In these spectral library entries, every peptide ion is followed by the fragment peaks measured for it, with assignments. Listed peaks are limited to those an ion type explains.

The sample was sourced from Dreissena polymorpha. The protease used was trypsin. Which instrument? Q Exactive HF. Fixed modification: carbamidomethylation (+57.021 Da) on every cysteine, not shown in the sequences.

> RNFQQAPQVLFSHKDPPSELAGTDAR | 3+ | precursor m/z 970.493
mz:226.119 ab:33 internal PQ; mz:246.156 ab:298 y2; mz:266.161 ab:40 internal HK; mz:557.282 ab:98 y11++;
mz:674.336 ab:49 b5; mz:703.368 ab:30 y7; mz:745.375 ab:156 b6; mz:841.447 ab:177 b14++;
mz:842.424 ab:47 b7; mz:889.957 ab:122 b15-H2O++; mz:898.957 ab:265 b15++; mz:919.447 ab:37 y9;
mz:1016.499 ab:41 y10; mz:1041.554 ab:36 a9; mz:1069.547 ab:137 b9; mz:1095.531 ab:33 y11-H2O;
mz:1113.550 ab:999 y11; mz:1182.637 ab:70 b10; mz:1228.578 ab:126 y12; mz:1329.708 ab:90 b11;
mz:1332.666 ab:32 b24++; mz:1388.738 ab:34 a12; mz:1399.709 ab:35 b12-NH3; mz:1416.728 ab:139 b12;
mz:1553.776 ab:38 b13
ID confidence: 99%

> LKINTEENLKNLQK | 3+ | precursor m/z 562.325
mz:129.102 ab:999 y1-H2O; mz:130.087 ab:140 y1-NH3; mz:147.113 ab:193 y1; mz:226.154 ab:25 b4-H2O++;
mz:242.187 ab:68 b2; mz:257.160 ab:25 y2-H2O; mz:258.145 ab:82 y2-NH3; mz:502.297 ab:66 y4;
mz:608.838 ab:24 y10++; mz:630.395 ab:63 y5; mz:942.496 ab:20 b8; mz:986.563 ab:21 y8
ID confidence: 99%

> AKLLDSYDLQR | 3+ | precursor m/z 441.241
mz:101.071 ab:32 imm Q; mz:112.087 ab:19 imm R-NH3; mz:136.076 ab:999 imm Y; mz:158.092 ab:50 y1-NH3;
mz:175.119 ab:283 y1; mz:183.113 ab:23 b2-NH3; mz:199.180 ab:58 internal LL-CO; mz:200.139 ab:64 b2;
mz:201.123 ab:175 internal LD-CO; mz:227.176 ab:19 internal LL; mz:229.118 ab:26 internal LD; mz:242.149 ab:24 internal LQ;
mz:286.152 ab:111 y2-NH3; mz:295.212 ab:53 b3-H2O; mz:303.178 ab:177 y2; mz:313.223 ab:31 b3;
mz:416.260 ab:297 y3; mz:426.305 ab:20 b4; mz:531.289 ab:394 y4; mz:694.350 ab:30 y5
ID confidence: 99%

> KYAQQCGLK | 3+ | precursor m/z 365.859
mz:84.045 ab:999 imm Q-NH3; mz:84.081 ab:879 imm K-NH3; mz:86.097 ab:197 imm L/I; mz:101.072 ab:240 imm Q;
mz:101.108 ab:52 a1; mz:129.102 ab:903 y1-H2O; mz:130.086 ab:345 y1-NH3; mz:133.043 ab:180 imm C(cam);
mz:136.076 ab:103 imm Y; mz:147.113 ab:454 y1; mz:246.135 ab:36 b4++; mz:260.197 ab:123 y2;
mz:274.155 ab:108 b2-H2O; mz:275.139 ab:29 b2-NH3; mz:292.165 ab:192 b2; mz:317.219 ab:383 y3;
mz:345.193 ab:46 b3-H2O; mz:363.205 ab:228 b3; mz:460.222 ab:41 y4-NH3; mz:474.236 ab:39 b4-NH3;
mz:477.249 ab:233 y4; mz:491.260 ab:121 b4; mz:588.284 ab:137 y5-NH3; mz:602.294 ab:128 b5-NH3
ID confidence: 99%